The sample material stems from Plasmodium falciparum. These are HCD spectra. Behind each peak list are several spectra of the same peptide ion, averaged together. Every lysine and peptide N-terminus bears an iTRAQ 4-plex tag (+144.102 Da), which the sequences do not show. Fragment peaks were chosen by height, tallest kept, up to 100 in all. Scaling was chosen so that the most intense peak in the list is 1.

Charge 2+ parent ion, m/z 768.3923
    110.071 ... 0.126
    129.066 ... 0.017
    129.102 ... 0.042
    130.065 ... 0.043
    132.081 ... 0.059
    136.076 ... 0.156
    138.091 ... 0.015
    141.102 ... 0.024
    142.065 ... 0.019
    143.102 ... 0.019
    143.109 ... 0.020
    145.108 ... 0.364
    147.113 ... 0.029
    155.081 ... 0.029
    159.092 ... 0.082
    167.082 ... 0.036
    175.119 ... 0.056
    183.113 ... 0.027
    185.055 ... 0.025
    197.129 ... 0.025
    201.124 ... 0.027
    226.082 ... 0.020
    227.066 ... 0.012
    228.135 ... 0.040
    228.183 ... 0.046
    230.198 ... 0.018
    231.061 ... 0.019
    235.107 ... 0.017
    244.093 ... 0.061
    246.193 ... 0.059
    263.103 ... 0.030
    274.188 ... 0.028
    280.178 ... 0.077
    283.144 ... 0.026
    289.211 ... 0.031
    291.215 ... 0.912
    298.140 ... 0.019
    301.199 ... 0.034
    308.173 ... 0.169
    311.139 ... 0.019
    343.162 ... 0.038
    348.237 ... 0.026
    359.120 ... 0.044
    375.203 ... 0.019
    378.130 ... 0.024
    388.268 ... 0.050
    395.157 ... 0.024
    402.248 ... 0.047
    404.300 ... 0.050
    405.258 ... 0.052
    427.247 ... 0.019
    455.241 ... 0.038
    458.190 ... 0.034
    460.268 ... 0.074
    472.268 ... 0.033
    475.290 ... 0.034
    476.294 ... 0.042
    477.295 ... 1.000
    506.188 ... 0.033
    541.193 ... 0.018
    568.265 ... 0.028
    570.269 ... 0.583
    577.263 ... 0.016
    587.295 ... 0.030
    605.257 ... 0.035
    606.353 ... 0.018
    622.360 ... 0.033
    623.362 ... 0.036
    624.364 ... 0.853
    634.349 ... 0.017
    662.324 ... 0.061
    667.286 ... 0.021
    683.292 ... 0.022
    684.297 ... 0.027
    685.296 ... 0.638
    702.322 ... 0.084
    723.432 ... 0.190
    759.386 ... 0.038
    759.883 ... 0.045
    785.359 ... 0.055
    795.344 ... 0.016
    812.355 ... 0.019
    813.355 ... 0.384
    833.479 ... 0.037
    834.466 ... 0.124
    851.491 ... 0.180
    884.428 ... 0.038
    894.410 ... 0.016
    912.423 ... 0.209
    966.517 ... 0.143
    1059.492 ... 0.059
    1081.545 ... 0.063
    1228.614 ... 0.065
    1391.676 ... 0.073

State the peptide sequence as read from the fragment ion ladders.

The precursor appears at m/z 768.3923 with charge 2+; its neutral mass is 1534.770 Da.

Take water plus a proton (19.018) as the start and read the y series from the C-terminus:
y1 291.215: +272.197 = K(+144.10)
y2 477.295: +186.080 = W
y3 624.364: +147.069 = F
y4 723.432: +99.068 = V
y5 851.491: +128.059 = Q
y6 966.517: +115.026 = D
y7 1081.545: +115.028 = D
y8 1228.614: +147.069 = F
Interval from the last y ion to the full peptide (MH+): 307.16 = Y with the terminal +144.10

Here is the b series, read from the N-terminus and starting from a proton (1.007):
b1 308.173: +307.166 = Y with the terminal +144.10
b2 455.241: +147.068 = F
b3 570.269: +115.028 = D
b4 685.296: +115.027 = D
b5 813.355: +128.059 = Q
b6 912.423: +99.068 = V
b7 1059.492: +147.069 = F
Taking water and the last b ion from MH+ leaves 458.27 = a gap, perhaps K(+144.10) + W

The matched sequence, YFDDQVFWK, has a theoretical mass of 1534.770 Da.

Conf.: 99%
Peak annotations:
- y(2), 477.295
- y(1), 291.215
- y(3), 624.364
- b(4), 685.296
- b(3), 570.269
- b(5), 813.355
- cleaved tag, 145.108
- b(6), 912.423
- y(4), 723.432
- y(5), 851.491
- b(1), 308.173
- imm Y, 136.076
- y(6), 966.517
- y(5)-NH3, 834.466
- imm W, 159.092
- a(1), 280.178
- y(2)-NH3, 460.268
- y(8), 1228.614
- y(7), 1081.545
- internal-DQ, 244.093
- b(7), 1059.492
- a(5), 785.359
- precursor-NH3++, 759.883
- internal-DDQ, 359.120
- internal-QV, 228.135
- b(2), 455.241
- internal-DQV, 343.162
- a(6), 884.428
- precursor-H2O++, 759.386
- internal-DDQV, 458.190
- internal-FDDQ, 506.188
- internal-FD, 263.103
- y(1)-NH3, 274.188
- internal-FDD, 378.130
- b(4)-H2O, 667.286
- a(2), 427.247
- internal-QVF, 375.203
- internal-DD, 231.061
- y(3)-H2O, 606.353
- internal-FD-CO, 235.107
- b(6)-H2O, 894.410
- b(5)-H2O, 795.344